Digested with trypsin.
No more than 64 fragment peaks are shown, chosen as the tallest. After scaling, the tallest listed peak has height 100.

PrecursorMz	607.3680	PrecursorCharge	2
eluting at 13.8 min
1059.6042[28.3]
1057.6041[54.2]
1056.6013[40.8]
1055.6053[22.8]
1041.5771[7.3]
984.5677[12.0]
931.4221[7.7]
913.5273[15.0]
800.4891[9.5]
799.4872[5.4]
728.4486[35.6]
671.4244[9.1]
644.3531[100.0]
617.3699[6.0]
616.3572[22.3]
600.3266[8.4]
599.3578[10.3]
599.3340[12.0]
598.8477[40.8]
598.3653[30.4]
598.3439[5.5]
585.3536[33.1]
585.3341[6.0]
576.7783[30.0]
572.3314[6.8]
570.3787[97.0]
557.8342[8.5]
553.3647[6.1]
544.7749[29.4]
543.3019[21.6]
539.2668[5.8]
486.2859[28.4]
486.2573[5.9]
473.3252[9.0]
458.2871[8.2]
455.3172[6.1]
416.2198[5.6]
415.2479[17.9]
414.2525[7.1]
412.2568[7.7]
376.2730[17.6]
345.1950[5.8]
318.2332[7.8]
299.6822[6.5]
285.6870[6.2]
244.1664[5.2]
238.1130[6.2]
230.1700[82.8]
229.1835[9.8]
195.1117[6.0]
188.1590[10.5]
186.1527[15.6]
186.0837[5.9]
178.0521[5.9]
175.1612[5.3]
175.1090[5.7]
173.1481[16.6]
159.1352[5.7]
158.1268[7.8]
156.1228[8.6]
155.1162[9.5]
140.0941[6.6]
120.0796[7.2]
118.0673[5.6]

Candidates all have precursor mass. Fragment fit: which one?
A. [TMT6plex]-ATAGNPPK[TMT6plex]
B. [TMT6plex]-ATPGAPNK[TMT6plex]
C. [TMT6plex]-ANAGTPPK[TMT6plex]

[TMT6plex]-ANAGTPPK[TMT6plex] (C).

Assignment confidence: secure, 99%
Assignments: y(1) +K[TMT6plex] (376.2730) | y(2) +P (473.3252) | y(3) +P (570.3787) | y(4) +T (671.4244) | y(5) +G (728.4486) | y(6) +A (799.4872) | y(7) +N (913.5273) | b(2) +[TMT6plex]-AN (415.2479) | b(3) +A (486.2859) | b(4) +G (543.3019) | b(5) +T (644.3531) | y(2)-H2O (455.3172) | a(3) (458.2871) | a(5) (616.3572) | p-H2O++ (598.3653) | p-NH3++ (598.8477) | PP internal (195.1117) | intact tag (230.1700)